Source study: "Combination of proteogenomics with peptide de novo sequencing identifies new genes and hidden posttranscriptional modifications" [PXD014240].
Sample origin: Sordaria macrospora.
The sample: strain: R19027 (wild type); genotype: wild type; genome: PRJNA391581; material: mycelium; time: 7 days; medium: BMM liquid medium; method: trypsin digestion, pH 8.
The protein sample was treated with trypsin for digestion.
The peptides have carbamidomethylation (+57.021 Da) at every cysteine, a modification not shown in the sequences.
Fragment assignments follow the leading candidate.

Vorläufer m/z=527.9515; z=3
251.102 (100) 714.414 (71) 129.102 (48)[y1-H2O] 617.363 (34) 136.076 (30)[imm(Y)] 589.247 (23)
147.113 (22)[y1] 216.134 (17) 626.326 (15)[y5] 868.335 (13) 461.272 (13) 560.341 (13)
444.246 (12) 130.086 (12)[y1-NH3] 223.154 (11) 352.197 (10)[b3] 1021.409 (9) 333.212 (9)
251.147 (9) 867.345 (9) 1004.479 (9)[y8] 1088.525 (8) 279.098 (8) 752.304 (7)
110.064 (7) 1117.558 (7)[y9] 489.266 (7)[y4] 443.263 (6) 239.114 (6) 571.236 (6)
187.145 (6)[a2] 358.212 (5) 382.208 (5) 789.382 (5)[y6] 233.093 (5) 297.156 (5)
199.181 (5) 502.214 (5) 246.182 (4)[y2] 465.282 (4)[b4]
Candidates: {"LTHIINTYHENVK": "very high, 99%"}
Monoisotopic mass: 1580.8311 Da
Precursor mass error: +1.0 ppm
Backbone bonds with an ion: 8 of 12
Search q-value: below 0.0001
Organism: Sordaria macrospora
Likely interfering peptide: DYSKEEDPGVQSVK (3+, m/z 527.58): 279.098 -> b2, 333.212 -> y3, 461.272 -> y4, 560.341 -> y5, 617.363 -> y6, 714.414 -> y7, 752.304 -> b6, 1021.409 -> b9